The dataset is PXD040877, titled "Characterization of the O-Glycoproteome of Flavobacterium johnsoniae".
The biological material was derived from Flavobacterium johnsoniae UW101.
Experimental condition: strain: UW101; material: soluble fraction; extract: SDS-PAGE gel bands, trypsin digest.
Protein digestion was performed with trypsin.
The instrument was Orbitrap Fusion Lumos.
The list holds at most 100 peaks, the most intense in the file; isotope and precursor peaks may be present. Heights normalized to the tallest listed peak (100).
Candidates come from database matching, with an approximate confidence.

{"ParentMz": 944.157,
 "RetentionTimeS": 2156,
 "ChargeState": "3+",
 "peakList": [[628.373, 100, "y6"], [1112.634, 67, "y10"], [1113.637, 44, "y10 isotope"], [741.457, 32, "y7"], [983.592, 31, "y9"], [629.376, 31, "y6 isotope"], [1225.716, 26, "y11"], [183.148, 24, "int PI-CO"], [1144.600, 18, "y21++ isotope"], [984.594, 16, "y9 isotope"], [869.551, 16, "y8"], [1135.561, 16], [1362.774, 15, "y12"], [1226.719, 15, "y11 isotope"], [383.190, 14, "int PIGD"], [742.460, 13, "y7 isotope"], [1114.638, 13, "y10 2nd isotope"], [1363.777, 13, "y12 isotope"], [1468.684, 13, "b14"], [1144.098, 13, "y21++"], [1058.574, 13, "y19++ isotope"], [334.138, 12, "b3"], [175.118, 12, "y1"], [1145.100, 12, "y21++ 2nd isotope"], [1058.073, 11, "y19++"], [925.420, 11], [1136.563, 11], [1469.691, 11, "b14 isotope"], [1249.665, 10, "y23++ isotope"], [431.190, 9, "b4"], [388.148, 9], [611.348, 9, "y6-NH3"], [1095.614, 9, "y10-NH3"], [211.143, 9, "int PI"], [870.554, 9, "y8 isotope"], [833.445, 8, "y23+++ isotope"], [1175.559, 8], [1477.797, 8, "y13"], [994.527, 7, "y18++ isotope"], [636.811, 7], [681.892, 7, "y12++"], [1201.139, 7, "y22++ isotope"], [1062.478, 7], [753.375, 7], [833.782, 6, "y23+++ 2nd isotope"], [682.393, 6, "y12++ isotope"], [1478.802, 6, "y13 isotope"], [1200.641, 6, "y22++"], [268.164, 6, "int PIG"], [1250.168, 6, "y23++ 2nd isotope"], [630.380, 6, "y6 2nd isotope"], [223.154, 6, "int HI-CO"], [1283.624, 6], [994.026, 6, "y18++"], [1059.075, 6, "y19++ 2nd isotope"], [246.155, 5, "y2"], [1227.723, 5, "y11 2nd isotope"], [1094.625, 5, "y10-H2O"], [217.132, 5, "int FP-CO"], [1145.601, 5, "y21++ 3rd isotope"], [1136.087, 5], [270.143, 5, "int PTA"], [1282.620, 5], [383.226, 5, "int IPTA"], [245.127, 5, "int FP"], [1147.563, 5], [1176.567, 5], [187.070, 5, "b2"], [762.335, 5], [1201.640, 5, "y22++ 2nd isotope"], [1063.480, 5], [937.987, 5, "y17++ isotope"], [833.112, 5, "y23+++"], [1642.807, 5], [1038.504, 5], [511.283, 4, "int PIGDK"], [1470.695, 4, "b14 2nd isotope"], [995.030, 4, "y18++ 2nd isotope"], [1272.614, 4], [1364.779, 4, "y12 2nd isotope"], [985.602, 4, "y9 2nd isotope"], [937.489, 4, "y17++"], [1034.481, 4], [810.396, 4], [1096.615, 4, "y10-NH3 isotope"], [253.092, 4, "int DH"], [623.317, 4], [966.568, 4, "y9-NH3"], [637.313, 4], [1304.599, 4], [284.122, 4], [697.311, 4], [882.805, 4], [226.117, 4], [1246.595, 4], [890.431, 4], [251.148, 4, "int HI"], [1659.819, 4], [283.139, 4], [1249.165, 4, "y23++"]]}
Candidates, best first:
* ADFPIGDKLN(-17.03)GEIDHIENKIPTAIAR: 70%
Observed mass: 2829.449 Da